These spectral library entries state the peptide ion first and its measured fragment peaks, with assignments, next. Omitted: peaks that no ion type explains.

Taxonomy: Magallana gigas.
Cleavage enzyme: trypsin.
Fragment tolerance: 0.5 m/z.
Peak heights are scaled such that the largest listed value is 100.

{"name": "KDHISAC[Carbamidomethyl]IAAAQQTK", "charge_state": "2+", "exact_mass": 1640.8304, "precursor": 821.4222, "mzs": [476.28, 486.20, 494.22, 504.21, 575.32, 646.35, 647.32, 652.36, 700.06, 717.42, 718.36, 748.58, 757.61, 812.65, 830.43, 925.40, 926.40, 990.43, 991.55, 996.54, 997.55, 1061.45, 1062.44, 1067.47, 1068.47, 1138.46, 1139.57, 1148.51, 1149.53, 1261.68, 1262.57, 1266.62, 1267.51, 1394.66, 1395.76, 1398.73], "intensities": [6, 4, 15, 5, 12, 15, 5, 8, 61, 18, 8, 16, 36, 100, 5, 13, 8, 18, 9, 11, 5, 15, 8, 11, 8, 11, 8, 57, 34, 11, 9, 8, 5, 4, 5, 5], "ion": ["b4-18", "y4-18", "b4", "y4", "y5", "y6", "y6 isotope", "b6", "y13^2", "y7", "y7 isotope", "b14^2 or y14-18^2", "y14^2", "parent-18^2", "y8", "b8", "b8 isotope", "y9", "y9 isotope", "b9", "b9 isotope", "y10", "y10 isotope", "b10", "b10 isotope", "b11", "b11 isotope", "y11", "y11 isotope", "y12", "y12 isotope", "b12", "b12 isotope", "b13", "b13 isotope", "y13"]}
Confidence in the match: 99%

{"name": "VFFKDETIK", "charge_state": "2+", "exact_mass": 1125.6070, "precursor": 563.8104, "mzs": [219.11, 247.13, 361.25, 440.87, 472.31, 490.27, 491.32, 514.36, 554.96, 587.28, 605.24, 606.24, 637.33, 638.34, 733.38, 766.30, 867.32, 880.40, 881.41, 962.40, 980.36, 981.46], "intensities": [33, 24, 9, 84, 15, 26, 7, 84, 72, 7, 42, 14, 23, 8, 34, 10, 8, 100, 52, 7, 15, 8], "ion": ["a2", "b2", "y3", "y7^2", "y4-18", "y4", "y4 isotope", "y8^2", "parent-18^2", "y5-18", "y5", "y5 isotope", "b5", "b5 isotope", "y6", "b6", "b7", "y7", "y7 isotope", "b8-18", "b8", "b8 isotope"]}
Confidence in the match: 99%

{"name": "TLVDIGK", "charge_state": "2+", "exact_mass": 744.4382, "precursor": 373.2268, "mzs": [187.18, 215.18, 314.34, 317.34, 429.33, 432.31, 531.33, 532.29], "intensities": [36, 31, 2, 3, 2, 5, 100, 17], "ion": ["a2", "b2", "b3", "y3", "b4", "y4", "y5", "y5 isotope"]}
Confidence in the match: 98%